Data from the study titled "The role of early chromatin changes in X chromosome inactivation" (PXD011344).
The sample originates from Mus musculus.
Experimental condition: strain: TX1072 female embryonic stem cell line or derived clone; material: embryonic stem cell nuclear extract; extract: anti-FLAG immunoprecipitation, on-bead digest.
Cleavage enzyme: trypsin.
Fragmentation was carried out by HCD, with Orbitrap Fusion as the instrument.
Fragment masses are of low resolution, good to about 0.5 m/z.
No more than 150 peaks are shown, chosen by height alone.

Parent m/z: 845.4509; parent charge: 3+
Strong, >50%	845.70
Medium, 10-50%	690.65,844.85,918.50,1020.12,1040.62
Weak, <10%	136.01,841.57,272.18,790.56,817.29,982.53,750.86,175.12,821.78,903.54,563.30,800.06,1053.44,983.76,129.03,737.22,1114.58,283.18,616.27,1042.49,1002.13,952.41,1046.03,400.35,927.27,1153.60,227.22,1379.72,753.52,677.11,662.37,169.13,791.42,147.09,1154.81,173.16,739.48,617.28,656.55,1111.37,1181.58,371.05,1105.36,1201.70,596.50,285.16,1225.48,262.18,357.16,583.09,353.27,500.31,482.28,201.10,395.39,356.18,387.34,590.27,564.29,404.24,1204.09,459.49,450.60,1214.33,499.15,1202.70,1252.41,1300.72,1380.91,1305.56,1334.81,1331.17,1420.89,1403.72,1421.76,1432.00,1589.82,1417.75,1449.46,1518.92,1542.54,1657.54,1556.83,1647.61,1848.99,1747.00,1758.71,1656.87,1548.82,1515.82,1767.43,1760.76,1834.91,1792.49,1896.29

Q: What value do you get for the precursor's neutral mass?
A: Computed: 2533.331 Da. Method: (m/z − 1.00728) × 3.

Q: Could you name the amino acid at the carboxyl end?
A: That is arginine (R).

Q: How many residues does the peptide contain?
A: Number of residues: 21.

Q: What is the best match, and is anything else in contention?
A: RTQYQQLPVSSETLLQVYQPR, 0.99

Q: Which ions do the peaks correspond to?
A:
y1 +R	175.12
y2 +P	272.18
y3 +Q	400.35
y4 +Y	563.30
y5 +V	662.37
y6 +Q	790.56
y7 +L	903.54
y12	1420.89
b7	918.50
b9 +PV	1114.58
b10 +S	1201.70
b12 +SE	1417.75
y12-17	1403.72
y14-18^2	800.06
b13-18^2	750.86
a1	129.03
immonium Y	136.01
y4 isotope	564.29
y6 isotope	791.42
b10 isotope	1202.70
y12 isotope	1421.76

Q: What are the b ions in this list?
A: b7, b9, b10 and b12.

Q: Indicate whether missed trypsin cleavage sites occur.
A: Missed cleavages: 1; C-terminal to R1.